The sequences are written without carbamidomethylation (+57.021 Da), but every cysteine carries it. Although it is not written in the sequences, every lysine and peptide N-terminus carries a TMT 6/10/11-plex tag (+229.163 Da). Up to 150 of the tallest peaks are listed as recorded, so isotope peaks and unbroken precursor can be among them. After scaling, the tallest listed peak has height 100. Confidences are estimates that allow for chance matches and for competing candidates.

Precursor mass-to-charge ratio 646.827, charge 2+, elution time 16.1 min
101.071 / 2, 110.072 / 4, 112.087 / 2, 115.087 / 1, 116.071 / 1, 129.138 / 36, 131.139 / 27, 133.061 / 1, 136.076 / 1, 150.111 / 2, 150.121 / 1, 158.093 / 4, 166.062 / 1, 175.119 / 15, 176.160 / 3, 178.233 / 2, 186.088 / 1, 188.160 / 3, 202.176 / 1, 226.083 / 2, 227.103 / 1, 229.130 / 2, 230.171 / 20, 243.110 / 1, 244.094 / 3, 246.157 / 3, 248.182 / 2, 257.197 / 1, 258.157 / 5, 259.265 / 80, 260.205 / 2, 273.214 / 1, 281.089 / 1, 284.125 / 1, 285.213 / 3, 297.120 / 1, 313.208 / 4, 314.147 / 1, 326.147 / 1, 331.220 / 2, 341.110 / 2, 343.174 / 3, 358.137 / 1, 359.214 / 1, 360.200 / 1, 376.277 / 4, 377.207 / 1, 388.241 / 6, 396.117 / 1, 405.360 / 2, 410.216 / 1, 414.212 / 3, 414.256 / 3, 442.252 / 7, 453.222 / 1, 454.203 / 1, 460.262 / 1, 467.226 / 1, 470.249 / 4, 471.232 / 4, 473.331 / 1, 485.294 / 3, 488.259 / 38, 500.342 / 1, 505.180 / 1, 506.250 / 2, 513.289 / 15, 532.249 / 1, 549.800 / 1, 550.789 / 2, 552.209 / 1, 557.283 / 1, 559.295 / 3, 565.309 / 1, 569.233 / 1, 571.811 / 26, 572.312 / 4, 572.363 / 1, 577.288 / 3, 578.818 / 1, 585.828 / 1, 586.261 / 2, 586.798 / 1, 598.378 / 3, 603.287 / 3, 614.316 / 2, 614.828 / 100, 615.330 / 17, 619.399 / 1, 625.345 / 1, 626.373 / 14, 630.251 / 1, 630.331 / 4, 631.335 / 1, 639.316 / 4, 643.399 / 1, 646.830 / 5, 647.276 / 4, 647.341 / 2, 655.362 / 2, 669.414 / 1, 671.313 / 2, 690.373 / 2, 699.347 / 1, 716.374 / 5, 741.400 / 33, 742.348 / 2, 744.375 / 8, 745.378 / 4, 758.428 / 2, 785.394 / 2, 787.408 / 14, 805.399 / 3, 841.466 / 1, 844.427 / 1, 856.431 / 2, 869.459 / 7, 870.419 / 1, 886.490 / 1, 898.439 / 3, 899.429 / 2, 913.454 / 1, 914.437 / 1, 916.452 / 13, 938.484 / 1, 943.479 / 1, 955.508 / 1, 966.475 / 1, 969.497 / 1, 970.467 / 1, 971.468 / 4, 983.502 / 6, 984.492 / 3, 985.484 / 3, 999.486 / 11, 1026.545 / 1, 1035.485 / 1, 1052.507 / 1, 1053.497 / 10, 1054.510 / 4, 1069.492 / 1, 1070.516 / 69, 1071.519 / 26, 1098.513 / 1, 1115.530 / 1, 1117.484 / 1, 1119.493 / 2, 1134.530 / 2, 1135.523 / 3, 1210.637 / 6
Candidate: M[+15.9949]EAIDQNAR
Estimated confidence: very high, 99%
Calculated monoisotopic mass: 1291.6393 Da
Bond coverage: 8 of 8
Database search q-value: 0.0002
Protein: Cystathionine gamma-lyase (mccB, O05394)
Organism: Bacillus subtilis
Residues whose order the peaks leave open: none
Fragment matches: 101.071 -> immonium Q, 112.087 -> immonium R-NH3, 129.138 -> tag reporter, 131.139 -> tag reporter, 158.093 -> y1-NH3, 175.119 -> y1, 229.130 -> y2-NH3, 230.171 -> cleaved tag, 246.157 -> y2, 343.174 -> y3-NH3, 360.200 -> y3, 377.207 -> b1, 442.252 -> b2-CH4SO, 470.249 -> y4-H2O, 471.232 -> y4-NH3, 488.259 -> y4, 506.250 -> b2, 513.289 -> b3-CH4SO, 577.288 -> b3, 586.261 -> y5-NH3, 603.287 -> y5, 614.828 -> parent-CH4SO++, 615.330 -> parent-CH4SO++ isotope, 626.373 -> b4-CH4SO, 646.830 -> parent++, 690.373 -> b4, 699.347 -> y6-NH3, 716.374 -> y6, 741.400 -> b5-CH4SO, 787.408 -> y7, 805.399 -> b5, 869.459 -> b6-CH4SO, 898.439 -> y8-H2O, 899.429 -> y8-NH3, 916.452 -> y8, 983.502 -> b7-CH4SO

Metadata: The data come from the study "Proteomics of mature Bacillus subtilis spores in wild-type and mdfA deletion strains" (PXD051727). The biological material was derived from Bacillus subtilis PY79. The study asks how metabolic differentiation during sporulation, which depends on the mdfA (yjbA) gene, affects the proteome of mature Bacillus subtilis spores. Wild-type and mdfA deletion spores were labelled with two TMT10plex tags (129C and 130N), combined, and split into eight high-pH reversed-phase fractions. Sample conditions: strain: PY79; material: mature spores; extract: high pH reversed-phase peptide fraction; fraction: 1. The proteins had been digested by trypsin. Instrument used: Orbitrap Fusion.